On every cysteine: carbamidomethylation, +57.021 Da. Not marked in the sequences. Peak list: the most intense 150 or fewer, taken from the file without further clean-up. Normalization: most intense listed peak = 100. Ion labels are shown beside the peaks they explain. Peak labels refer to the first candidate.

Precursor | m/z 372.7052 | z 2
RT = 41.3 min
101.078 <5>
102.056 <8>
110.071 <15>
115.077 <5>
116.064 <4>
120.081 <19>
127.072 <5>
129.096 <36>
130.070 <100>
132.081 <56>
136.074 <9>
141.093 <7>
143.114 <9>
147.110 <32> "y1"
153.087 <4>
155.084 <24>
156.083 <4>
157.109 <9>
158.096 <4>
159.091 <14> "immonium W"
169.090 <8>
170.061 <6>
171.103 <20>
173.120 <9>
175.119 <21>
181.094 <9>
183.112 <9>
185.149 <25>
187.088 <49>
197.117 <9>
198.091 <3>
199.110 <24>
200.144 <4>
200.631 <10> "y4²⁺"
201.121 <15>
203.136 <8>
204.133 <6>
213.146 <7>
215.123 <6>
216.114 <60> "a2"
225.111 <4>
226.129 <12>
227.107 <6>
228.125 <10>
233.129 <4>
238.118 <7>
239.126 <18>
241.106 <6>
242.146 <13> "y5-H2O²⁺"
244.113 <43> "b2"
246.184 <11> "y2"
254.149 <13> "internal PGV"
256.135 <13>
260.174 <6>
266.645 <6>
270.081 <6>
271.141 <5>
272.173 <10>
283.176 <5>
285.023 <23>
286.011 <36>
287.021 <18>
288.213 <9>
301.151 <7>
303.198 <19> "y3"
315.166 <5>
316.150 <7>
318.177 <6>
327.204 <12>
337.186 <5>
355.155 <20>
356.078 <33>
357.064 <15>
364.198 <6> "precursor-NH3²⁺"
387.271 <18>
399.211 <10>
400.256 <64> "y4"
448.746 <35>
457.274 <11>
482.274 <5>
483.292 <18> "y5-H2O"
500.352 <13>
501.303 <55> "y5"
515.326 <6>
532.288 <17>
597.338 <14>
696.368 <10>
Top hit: GWTPGVK
Estimated confidence: 0.95
Mods: none
Chemical formula: C35H53N9O9
Calculated monoisotopic mass: 743.3966 Da
Precursor error: -1.0 ppm
Organism: Homo sapiens
Peptide ends: one end was not made by the enzyme
Residues the ladder does not order: G1-W2

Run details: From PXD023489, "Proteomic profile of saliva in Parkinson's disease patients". The origin of the sample is Homo sapiens. Protease used: trypsin. The mass spectrometer was Q Exactive.